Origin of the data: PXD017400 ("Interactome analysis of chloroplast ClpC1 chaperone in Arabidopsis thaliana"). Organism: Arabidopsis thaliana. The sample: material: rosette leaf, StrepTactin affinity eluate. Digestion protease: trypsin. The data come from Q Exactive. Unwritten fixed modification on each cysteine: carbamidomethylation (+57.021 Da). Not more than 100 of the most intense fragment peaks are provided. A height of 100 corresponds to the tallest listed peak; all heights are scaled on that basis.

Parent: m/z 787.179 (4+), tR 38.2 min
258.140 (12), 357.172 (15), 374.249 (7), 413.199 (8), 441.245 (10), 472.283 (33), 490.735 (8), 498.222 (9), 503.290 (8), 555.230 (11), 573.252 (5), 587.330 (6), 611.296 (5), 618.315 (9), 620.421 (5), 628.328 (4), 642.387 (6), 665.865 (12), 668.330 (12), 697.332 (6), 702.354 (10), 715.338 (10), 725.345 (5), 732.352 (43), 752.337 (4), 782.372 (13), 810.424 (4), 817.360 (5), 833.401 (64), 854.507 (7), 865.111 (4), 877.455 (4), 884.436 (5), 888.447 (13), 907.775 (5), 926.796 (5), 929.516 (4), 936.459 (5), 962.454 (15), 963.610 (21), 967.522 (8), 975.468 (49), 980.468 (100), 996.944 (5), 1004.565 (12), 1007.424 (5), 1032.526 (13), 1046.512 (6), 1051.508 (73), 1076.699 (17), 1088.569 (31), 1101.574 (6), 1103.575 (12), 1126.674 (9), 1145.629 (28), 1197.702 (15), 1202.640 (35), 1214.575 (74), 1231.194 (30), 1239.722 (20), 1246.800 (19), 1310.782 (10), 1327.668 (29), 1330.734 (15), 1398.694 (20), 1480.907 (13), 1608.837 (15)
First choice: DIQESIGIINTKPKPLAIYAFTNDENLK
Posterior probability: 99%
Mods: none; Elemental formula: C142H229N35O45; Bonds covered: 14 of 27; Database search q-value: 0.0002
Fragment annotation:
- y8, 980.468
- y10, 1214.575
- y9, 1051.508
- y7, 833.401
- y6, 732.352
- y11, 1327.668
- y20(2+), 1145.629
- y12, 1398.694
- b3, 357.172
- y14, 1608.837
- y8-H2O, 962.454
- y24(2+), 1330.734
- b6-H2O, 668.330
- y6-NH3, 715.338
- internal-NTKP, 441.245
- y5, 618.315
- y4, 503.290
- y8(2+), 490.735
- b7-H2O, 725.345
- b5, 573.252